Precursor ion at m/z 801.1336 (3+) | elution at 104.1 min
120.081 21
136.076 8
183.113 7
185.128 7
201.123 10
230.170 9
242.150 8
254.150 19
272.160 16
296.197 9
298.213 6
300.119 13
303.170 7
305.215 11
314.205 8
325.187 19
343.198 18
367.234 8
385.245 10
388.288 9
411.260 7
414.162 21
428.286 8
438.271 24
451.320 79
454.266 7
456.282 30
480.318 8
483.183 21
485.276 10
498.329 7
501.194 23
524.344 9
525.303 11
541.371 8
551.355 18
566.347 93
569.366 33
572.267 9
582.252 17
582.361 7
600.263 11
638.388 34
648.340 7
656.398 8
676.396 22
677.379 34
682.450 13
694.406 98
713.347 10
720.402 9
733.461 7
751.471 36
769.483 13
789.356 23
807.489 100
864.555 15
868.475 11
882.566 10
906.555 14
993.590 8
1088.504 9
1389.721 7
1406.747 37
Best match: LSALALLSLLPSDNSVIQDK(tmtpro)
Reliability: 99%
Mods: a TMTpro tag on K20; Chemical formula: C101[13C]7H186N24[15N]2O34; Intensity explained: 75%; Backbone bonds with an ion: 15 of 19
Fragment ions: 183.113 (b2-H2O); 185.128 (int AL); 201.123 (b2); 242.150 (int IQ); 254.150 (b3-H2O); 272.160 (b3); 296.197 (int LLS-H2O); 298.213 (int LAL); 300.119 (int PSD); 305.215 (cleaved tag); 314.205 (int LLS); 343.198 (int SALA); 367.234 (b4-H2O); 385.245 (b4); 411.260 (int SLLP); 414.162 (int PSDN); 428.286 (a5); 438.271 (b5-H2O); 451.320 (y1); 456.282 (b5); 501.194 (int PSDNS); 541.371 (a6); 551.355 (b6-H2O); 566.347 (y2); 569.366 (b6); 600.263 (int PSDNSV); 676.396 (y3-H2O); 677.379 (y3-NH3); 682.450 (b7); 694.406 (y3); 751.471 (b8-H2O); 769.483 (b8); 807.489 (y4); 864.555 (b9-H2O); 882.566 (b9); 906.555 (y5); 993.590 (y6); 1389.721 (y10-NH3); 1406.747 (y10)

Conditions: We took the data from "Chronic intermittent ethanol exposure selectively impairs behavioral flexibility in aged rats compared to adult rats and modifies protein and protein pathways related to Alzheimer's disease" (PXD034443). The sample originates from Rattus norvegicus. The sample: material: hippocampus; time: young adult (8 weeks old at start); tmt mix: ethanol gavage and water gavage rats; fraction: 16. Proteins were subjected to digestion with trypsin. Run on Q Exactive HF.